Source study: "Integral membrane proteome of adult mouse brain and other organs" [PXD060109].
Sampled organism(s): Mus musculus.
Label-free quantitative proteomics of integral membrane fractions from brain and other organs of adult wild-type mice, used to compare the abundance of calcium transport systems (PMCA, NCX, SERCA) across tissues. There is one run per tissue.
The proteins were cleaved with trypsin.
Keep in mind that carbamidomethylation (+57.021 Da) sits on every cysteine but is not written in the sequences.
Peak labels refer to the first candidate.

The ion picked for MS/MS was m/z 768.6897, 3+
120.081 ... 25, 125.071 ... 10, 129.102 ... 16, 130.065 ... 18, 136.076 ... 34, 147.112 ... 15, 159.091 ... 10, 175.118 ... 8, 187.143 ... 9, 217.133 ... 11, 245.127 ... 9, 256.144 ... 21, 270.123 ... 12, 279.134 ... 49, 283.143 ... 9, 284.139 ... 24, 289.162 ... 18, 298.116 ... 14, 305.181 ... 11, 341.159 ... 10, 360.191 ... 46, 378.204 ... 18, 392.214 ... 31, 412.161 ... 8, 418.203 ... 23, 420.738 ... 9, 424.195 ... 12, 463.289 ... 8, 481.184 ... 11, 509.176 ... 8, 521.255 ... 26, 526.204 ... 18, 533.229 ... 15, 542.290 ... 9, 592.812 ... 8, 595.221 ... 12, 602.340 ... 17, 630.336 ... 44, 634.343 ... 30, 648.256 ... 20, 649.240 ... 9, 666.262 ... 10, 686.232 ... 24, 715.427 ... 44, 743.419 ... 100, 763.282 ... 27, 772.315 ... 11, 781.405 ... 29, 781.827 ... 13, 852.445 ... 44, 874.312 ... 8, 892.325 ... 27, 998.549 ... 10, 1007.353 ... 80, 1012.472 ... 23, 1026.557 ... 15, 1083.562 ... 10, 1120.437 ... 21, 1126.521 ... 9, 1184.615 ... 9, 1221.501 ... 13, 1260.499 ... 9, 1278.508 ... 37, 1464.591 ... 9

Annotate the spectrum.
b7 at 743.419 | y9 at 1007.353 | b6 at 630.336 | a7 at 715.427 | y12 at 1278.508 | immonium Y at 136.076 | y8 at 892.325 | y7 at 763.282 | internal-PW at 284.139 | y4 at 418.203 | y10 at 1120.437 | internal-PW-28 at 256.144 | y6 at 648.256 | y3 at 289.162 | a6 at 602.340 | y5 at 533.229 | b9 at 1026.557 | y14-18^2 at 772.315 | a9 at 998.549 | immonium W at 159.091 | internal-PWG at 341.159 | b10 at 1083.562 | b8^2 at 420.738 | b11 at 1184.615 | y13 at 1464.591 | b10^2 at 542.290 | y12-18 at 1260.499 | y1 at 175.118 | b11^2 at 592.812 | y8-18 at 874.312

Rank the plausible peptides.
1. YRGPGVLPWGTLDEDDDEGGR	0.99